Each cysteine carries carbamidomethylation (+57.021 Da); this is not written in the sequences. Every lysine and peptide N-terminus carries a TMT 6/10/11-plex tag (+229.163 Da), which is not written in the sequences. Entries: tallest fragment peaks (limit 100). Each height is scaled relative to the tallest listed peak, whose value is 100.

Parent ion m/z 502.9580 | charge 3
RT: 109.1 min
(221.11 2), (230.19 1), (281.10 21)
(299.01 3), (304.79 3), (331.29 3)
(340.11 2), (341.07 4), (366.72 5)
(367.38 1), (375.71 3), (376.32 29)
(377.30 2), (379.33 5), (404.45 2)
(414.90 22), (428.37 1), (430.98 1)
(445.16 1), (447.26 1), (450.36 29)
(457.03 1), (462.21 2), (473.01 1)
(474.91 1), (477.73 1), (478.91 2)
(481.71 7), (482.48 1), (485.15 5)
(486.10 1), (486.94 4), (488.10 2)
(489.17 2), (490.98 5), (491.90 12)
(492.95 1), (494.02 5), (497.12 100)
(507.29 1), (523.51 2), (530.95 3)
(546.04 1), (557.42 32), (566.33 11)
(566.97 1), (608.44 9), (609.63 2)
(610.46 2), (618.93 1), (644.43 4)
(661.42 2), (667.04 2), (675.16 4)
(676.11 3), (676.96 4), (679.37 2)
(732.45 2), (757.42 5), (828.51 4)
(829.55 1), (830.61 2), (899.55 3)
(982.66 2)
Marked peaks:
ion	m/z
y1	376.32
y3	608.44
y3^2	304.79
y4	679.37
y5^2	375.71
b4	644.43
b5	757.42
b5^2	379.33
b6	828.51
b6^2	414.90
b7	899.55
b7^2	450.36
b9^2	566.33
y4-H2O	661.42
y5-H2O^2	366.72
b8-H2O^2	491.90
b9-H2O^2	557.42
precursor-H2O^3	497.12
y1+i	377.30
y3+i	609.63
b6+i	829.55
Proposed peptide: GDEILAATMK
Reliability: high, 99%
PTMs: only the fixed ones
Elemental formula: C60[13C]8H117N13[15N]2O20S
Calculated mass: 1505.8529 Da
Intensity explained: 72%
Cleavages seen: 5 of 9
Organism: Homo sapiens
Order taken from the database: G1-I4, T8-M9

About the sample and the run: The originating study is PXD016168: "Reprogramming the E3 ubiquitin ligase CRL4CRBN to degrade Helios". Species: Homo sapiens. The proteins had been digested by trypsin. The instrument in this experiment was Orbitrap Fusion Lumos; ions were fragmented by CID. Fragment masses are of low resolution, good to about 0.5 m/z.